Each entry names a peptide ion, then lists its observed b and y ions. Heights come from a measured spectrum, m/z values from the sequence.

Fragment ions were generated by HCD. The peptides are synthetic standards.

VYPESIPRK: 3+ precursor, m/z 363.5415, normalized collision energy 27
(413.743 100) "y7++"
(600.383 58) "y5"
(729.425 40) "y6"
(400.267 25) "y3"
(495.274 11) "y8++"
(263.139 7) "b2"
(365.216 4) "y6++"
(513.351 4) "y4"
(147.113 3) "y1"
(826.478 3) "y7"
(200.637 1) "y3++"

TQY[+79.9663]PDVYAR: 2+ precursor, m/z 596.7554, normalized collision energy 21
(720.367 100) "y6"
(963.397 97) "y7"
(473.143 75) "b3"
(230.114 62) "b2"
(546.232 16) "y8++"
(409.219 15) "y3"
(508.288 7) "y4"
(784.291 7) "b6"
(175.119 6) "y1"
(482.202 6) "y7++"
(246.156 5) "y2"
(685.223 5) "b5"
(947.355 2) "b7"
(1018.392 2) "b8"

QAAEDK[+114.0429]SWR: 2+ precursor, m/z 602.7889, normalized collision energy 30
(1005.475 100) "y7"
(805.395 67) "y5"
(448.230 55) "y3"
(690.368 47) "y4"
(934.438 47) "y6"
(175.119 23) "y1"
(200.103 22) "b2"
(361.198 19) "y2"
(1076.512 19) "y8"
(503.241 18) "y7++"
(271.140 10) "b3"
(538.760 8) "y8++"
(403.201 7) "y5++"
(467.723 5) "y6++"
(345.688 3) "y4++"

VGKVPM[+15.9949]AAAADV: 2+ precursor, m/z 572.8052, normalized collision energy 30
(233.113 100) "y2"
(285.192 67) "b3"
(118.086 53) "y1"
(514.266 47) "b11++"
(385.715 46) "b8++"
(841.460 44) "b9"
(421.234 39) "b9++"
(912.497 39) "b10"
(1027.524 36) "b11"
(770.423 33) "b8"
(384.261 32) "b4"
(761.350 28) "y8"
(304.150 27) "y3"
(350.197 22) "b7++"
(699.386 22) "b7"
(628.349 15) "b6"
(1045.535 14) "y11"
(523.271 10) "y11++"